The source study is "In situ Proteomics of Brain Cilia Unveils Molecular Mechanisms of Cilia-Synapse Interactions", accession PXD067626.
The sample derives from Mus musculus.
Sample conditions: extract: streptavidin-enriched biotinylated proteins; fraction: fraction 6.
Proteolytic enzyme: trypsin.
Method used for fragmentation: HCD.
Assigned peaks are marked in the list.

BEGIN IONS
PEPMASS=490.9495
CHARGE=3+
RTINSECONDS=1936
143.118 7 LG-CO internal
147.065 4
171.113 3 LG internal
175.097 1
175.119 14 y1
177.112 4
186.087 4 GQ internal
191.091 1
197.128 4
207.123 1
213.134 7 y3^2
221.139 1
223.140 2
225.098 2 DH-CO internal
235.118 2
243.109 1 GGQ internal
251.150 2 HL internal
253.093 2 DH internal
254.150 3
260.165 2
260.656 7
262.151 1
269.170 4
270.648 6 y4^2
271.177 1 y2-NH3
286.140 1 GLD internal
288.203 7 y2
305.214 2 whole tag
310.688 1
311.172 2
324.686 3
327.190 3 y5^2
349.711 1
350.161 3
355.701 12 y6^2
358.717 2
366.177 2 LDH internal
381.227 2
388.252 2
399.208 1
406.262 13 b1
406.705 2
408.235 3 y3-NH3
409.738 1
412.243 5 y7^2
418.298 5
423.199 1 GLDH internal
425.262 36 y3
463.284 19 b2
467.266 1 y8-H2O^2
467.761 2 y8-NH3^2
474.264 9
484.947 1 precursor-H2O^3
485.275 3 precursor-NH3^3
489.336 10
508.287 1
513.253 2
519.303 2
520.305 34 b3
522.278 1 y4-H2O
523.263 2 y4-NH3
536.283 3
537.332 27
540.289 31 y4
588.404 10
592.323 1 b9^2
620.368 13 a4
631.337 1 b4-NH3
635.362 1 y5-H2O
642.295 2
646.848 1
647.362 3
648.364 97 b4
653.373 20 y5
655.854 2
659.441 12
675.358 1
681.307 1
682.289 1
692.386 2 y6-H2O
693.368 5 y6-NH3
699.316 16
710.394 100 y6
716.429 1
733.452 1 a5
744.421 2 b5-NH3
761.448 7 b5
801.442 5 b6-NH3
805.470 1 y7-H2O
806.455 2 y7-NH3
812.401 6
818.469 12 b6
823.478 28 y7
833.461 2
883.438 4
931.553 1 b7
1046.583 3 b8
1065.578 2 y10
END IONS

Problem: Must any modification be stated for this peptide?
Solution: Yes. Modification(s): a TMTpro tag on the N-terminus.

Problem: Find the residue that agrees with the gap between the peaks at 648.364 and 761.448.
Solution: A residue mass of 113.084, that of leucine or isoleucine (L/I), matches the observed gap of 113.084.

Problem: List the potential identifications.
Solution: (+304.21)-TGGQLGLDHLR
Chance of being right: 0.99
Lower-ranked matches: none

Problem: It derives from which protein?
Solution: Rab3 GTPase-activating protein catalytic subunit (Rab3gap1, Q80UJ7), residues 552 to 562.

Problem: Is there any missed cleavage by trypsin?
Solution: Zero.